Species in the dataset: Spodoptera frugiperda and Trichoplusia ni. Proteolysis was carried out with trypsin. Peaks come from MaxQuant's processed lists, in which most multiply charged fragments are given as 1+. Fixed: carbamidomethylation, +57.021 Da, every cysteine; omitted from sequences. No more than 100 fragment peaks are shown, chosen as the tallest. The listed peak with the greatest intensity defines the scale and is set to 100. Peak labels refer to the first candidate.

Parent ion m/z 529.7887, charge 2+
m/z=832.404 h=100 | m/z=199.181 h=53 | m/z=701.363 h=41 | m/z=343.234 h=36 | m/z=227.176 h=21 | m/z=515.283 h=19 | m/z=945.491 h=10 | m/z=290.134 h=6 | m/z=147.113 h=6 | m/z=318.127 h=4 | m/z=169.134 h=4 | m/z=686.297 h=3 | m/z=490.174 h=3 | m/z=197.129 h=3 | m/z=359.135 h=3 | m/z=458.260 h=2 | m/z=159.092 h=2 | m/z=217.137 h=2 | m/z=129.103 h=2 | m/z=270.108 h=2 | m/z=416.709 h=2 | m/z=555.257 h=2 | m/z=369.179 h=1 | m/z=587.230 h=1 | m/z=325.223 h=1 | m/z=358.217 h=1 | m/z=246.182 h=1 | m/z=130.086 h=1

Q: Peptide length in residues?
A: 9 residues in total.

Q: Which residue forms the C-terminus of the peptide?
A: Lysine, i.e. K.

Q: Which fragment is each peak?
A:
ion	m/z
y1-H2O	129.103
y1-NH3	130.086
y1	147.113
imm. W	159.092
internal PV-CO	169.134
internal PV	197.129
a2	199.181
b2	227.176
y2	246.182
internal GDP	270.108
internal MW-CO	290.134
internal MW	318.127
y3-H2O	325.223
y3	343.234
b3	358.217
internal WGD	359.135
internal GDPV	369.179
y7++	416.709
y4	458.260
internal MWGD	490.174
y5	515.283
y6	701.363
y7	832.404
y8	945.491

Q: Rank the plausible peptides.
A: LIMWGDPVK
Est. probability: 99%
Alternative assignments: n/a

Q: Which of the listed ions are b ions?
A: b2 and b3.

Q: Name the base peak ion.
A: m/z 832.404 corresponds to y7, i.e. the last 7 residues (MWGDPVK), charge 1+.

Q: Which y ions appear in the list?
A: y1, y2, y3, y4, y5, y6, y7 and y8.